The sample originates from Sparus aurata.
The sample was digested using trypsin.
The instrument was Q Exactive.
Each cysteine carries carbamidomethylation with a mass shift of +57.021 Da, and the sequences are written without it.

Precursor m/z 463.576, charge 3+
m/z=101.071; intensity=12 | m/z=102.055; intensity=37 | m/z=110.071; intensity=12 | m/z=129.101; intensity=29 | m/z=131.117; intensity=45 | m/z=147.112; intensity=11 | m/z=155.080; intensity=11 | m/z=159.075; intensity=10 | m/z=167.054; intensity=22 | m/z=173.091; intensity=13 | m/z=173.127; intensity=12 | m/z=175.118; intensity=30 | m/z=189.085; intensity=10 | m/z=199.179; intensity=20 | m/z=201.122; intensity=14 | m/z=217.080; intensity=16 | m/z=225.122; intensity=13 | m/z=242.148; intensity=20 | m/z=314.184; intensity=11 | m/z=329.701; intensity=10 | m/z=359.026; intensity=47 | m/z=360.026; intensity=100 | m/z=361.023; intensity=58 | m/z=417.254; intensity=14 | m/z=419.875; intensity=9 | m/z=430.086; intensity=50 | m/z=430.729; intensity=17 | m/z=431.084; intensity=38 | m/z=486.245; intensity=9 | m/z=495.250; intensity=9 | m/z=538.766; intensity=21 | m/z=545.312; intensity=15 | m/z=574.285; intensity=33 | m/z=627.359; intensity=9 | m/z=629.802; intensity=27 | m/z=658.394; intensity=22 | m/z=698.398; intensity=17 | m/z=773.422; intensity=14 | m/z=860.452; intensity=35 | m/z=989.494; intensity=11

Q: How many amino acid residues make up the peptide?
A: It has 12 residues.

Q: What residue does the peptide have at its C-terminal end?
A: Arginine, R.

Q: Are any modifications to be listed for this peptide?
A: No.

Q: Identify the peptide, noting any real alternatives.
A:
#1 LQASESDLQNKR	confident, 99%

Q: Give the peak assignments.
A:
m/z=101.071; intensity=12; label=imm Q | m/z=102.055; intensity=37; label=imm E | m/z=110.071; intensity=12; label=unknown | m/z=129.101; intensity=29; label=unknown | m/z=131.117; intensity=45; label=unknown | m/z=147.112; intensity=11; label=unknown | m/z=155.080; intensity=11; label=unknown | m/z=159.075; intensity=10; label=unknown | m/z=167.054; intensity=22; label=unknown | m/z=173.091; intensity=13; label=unknown | m/z=173.127; intensity=12; label=unknown | m/z=175.118; intensity=30; label=y1 | m/z=189.085; intensity=10; label=unknown | m/z=199.179; intensity=20; label=unknown | m/z=201.122; intensity=14; label=unknown | m/z=217.080; intensity=16; label=unknown | m/z=225.122; intensity=13; label=b2-NH3 | m/z=242.148; intensity=20; label=b2 | m/z=314.184; intensity=11; label=unknown | m/z=329.701; intensity=10; label=y5++ | m/z=359.026; intensity=47; label=unknown | m/z=360.026; intensity=100; label=unknown | m/z=361.023; intensity=58; label=unknown | m/z=417.254; intensity=14; label=y3 | m/z=419.875; intensity=9; label=unknown | m/z=430.086; intensity=50; label=unknown | m/z=430.729; intensity=17; label=y7++ | m/z=431.084; intensity=38; label=unknown | m/z=486.245; intensity=9; label=y8-H2O++ | m/z=495.250; intensity=9; label=y8++ | m/z=538.766; intensity=21; label=y9++ | m/z=545.312; intensity=15; label=y4 | m/z=574.285; intensity=33; label=y10++ | m/z=627.359; intensity=9; label=unknown | m/z=629.802; intensity=27; label=y11-NH3++ | m/z=658.394; intensity=22; label=y5 | m/z=698.398; intensity=17; label=unknown | m/z=773.422; intensity=14; label=y6 | m/z=860.452; intensity=35; label=y7 | m/z=989.494; intensity=11; label=y8

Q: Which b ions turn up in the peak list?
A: b2.